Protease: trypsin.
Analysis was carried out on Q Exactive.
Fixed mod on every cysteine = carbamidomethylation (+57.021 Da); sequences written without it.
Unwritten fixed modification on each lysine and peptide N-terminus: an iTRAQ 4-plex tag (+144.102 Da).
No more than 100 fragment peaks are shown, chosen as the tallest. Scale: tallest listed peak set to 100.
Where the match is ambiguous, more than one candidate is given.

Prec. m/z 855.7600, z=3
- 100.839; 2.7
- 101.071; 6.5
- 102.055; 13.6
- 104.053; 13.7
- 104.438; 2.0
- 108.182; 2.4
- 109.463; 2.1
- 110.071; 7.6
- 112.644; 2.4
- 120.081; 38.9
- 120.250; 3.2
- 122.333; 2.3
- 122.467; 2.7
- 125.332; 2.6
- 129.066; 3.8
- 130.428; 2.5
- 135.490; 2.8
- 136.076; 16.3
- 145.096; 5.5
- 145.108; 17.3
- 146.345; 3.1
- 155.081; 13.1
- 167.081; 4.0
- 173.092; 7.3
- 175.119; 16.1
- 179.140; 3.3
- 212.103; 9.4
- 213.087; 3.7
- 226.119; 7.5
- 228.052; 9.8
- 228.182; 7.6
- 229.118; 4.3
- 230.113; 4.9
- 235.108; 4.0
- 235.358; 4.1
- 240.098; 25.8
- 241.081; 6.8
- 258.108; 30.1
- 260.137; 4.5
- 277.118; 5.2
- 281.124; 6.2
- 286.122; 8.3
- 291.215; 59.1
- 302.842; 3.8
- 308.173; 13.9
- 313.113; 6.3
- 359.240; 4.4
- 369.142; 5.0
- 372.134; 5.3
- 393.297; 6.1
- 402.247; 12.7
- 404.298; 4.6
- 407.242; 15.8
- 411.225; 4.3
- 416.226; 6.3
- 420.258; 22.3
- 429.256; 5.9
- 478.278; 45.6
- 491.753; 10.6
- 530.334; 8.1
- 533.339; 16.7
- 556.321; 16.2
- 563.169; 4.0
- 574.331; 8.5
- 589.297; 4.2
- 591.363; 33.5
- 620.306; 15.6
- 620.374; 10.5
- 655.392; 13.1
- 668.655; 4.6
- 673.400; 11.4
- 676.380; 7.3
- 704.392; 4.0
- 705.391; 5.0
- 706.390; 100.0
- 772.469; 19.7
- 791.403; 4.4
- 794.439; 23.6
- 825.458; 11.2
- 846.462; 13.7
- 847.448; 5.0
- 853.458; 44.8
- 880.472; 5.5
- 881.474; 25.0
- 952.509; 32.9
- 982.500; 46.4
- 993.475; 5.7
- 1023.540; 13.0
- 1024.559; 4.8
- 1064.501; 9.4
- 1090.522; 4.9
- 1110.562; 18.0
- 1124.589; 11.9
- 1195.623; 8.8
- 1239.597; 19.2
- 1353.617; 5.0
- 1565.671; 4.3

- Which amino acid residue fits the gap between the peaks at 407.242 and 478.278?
  A gap of 71.036 fits alanine (A), residue mass 71.037.

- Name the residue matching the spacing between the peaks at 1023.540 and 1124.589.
  Between the peaks lies a gap of 101.049, matching threonine (T), for which the residue mass is 101.048.

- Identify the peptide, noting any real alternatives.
  YVALDFEQEMATAASSSSLEK
Assignment confidence: almost certain

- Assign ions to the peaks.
  - 291.215: y1
- 420.258: y2
- 533.339: y3
- 620.374: y4
- 794.439: y6
- 881.474: y7
- 952.509: y8
- 1023.540: y9
- 1124.589: y10
- 1195.623: y11
- 308.173: b1
- 407.242: b2
- 478.278: b3
- 591.363: b4
- 706.390: b5
- 853.458: b6
- 982.500: b7
- 1110.562: b8
- 1239.597: b9
- 402.247: y2-H2O
- 1353.617: b10-NH3
- 825.458: a6
- 145.096: internal-AT-CO
- 155.081: internal-AT-H2O
- 173.092: internal-AT
- 212.103: internal-AAS-H2O
- 229.118: internal-LD
- 230.113: internal-AAS
- 240.098: internal-EQ-H2O
- 258.108: internal-EQ
- 277.118: internal-FE
- 101.071: imm Q
- 102.055: imm E
- 104.053: imm M
- 120.081: imm F
- 136.076: imm Y
- 145.108: tag ion

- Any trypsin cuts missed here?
  No site was missed.

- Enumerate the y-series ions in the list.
  y1, y2, y3, y4, y6, y7, y8, y9, y10 and y11.

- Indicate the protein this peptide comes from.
  Actin, cytoplasmic 2 (Actg1, P63260), residues 218 to 238 (not unique: other genes encoding it, 1).

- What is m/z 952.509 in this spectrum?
  The peak at m/z 952.509 is y8: the last 8 residues (ASSSSLEK), charge 1+.